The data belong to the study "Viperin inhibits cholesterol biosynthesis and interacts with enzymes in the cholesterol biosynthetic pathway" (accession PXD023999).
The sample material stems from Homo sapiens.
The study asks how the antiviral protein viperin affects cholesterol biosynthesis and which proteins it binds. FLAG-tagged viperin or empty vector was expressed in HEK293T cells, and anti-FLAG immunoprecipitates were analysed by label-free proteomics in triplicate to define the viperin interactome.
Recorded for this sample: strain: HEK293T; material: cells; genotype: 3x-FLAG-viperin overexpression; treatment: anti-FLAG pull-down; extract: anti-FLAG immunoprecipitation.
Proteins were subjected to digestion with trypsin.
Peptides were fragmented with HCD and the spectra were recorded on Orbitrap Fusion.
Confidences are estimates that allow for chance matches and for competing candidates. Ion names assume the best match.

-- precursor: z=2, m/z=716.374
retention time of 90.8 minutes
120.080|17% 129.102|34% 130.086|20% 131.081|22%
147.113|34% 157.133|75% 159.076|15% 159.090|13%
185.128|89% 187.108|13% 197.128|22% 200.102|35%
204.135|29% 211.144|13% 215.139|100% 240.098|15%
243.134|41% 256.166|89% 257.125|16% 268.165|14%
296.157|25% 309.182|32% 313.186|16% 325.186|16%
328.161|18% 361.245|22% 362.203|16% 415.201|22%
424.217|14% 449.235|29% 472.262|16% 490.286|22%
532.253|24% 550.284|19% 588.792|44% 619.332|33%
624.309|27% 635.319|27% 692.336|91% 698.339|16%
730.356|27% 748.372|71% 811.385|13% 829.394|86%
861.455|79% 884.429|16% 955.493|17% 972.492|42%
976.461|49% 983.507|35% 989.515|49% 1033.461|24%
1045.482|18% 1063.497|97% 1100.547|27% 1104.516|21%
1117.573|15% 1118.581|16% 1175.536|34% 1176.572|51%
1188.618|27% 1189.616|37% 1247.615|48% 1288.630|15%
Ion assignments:
* 1063.497 = y_10+
* 692.336 = y_7+
* 256.166 = b_3+
* 185.128 = b_2+
* 829.394 = y_8+
* 157.133 = a_2+
* 1176.572 = y_11+
* 976.461 = y_9+
* 1247.615 = y_12+
* 588.792 = y_11++
* 983.507 = b_9+
* 129.102 = y_1-H2O+
* 147.113 = y_1+
* 204.135 = y_2+
* 449.235 = y_5+
* 624.309 = y_12++
* 635.319 = y_6+
* 532.253 = y_10++
* 131.081 = internal GT-CO
* 415.201 = y_8++
* 130.086 = y_1-NH3+
* 1045.482 = y_10-H2O+
* 120.080 = immonium F
* 362.203 = y_4+
* 159.076 = internal GT
* 159.090 = immonium W
* 187.108 = y_2-NH3+
* 811.385 = y_8-H2O+
Call: ALALSFHGWSGTGK [0.99]
Molecular formula: C66H98N18O18; Calculated mass: 1430.7306 Da; Backbone bonds with an ion: 11 of 13; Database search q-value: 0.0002; Protein: Torsin-3A (TOR3A, Q9H497); Organism: Homo sapiens; Observed mass: 1430.733 Da